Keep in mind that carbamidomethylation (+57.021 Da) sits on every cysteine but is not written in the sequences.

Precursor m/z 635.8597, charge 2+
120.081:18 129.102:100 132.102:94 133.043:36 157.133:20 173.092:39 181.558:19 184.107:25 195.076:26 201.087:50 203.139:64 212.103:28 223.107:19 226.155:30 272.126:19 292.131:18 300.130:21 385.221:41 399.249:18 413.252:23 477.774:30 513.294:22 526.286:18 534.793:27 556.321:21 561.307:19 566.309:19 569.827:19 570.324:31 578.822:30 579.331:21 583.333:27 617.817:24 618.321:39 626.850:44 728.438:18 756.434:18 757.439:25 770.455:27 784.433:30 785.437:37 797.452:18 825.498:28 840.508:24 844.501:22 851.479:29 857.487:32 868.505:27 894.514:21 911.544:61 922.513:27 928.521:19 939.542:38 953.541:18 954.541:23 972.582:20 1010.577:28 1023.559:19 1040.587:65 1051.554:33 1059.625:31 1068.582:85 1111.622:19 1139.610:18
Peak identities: y1 (132.102) | internal TA (173.092) | a2 (184.107) | b2-NH3 (195.076) | internal AE (201.087) | y2 (203.139) | b2 (212.103) | internal AAE (272.126) | b10-NH3(2+) (526.286) | b10(2+) (534.793) | b11-H2O(2+) (561.307) | b5-NH3 (566.309) | y11-H2O(2+) (569.827) | y11-NH3(2+) (570.324) | b5 (583.333) | precursor-H2O(2+) (626.850) | b7 (797.452) | a8 (840.508) | y8 (844.501) | b8-NH3 (851.479) | b8 (868.505) | a9 (911.544) | b9-NH3 (922.513) | b9 (939.542) | y9 (972.582) | a10 (1040.587) | b10-NH3 (1051.554) | y10 (1059.625) | b10 (1068.582) | a11 (1111.622) | b11 (1139.610)
Potential peptides: {"NPSKRITAAEAL": "99%"}
PTMs: none
Elemental formula: C54H95N17O18
Theoretical neutral mass: 1269.7041 Da
Precursor error: +0.6 ppm
Backbone bonds with an ion: 9 of 11
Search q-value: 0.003
Protein: Calcium/calmodulin-dependent protein kinase type II subunit alpha (CAMK2A, Q9UQM7)
Cleavage: one end was not made by the enzyme
Residues the ladder does not order: N1-P2, I6-T7

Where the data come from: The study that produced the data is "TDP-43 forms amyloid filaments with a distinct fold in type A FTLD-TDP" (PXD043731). Material from Homo sapiens was analysed. Digestion enzyme: chymotrypsin. Precursors were fragmented using HCD; instrument: Orbitrap Eclipse.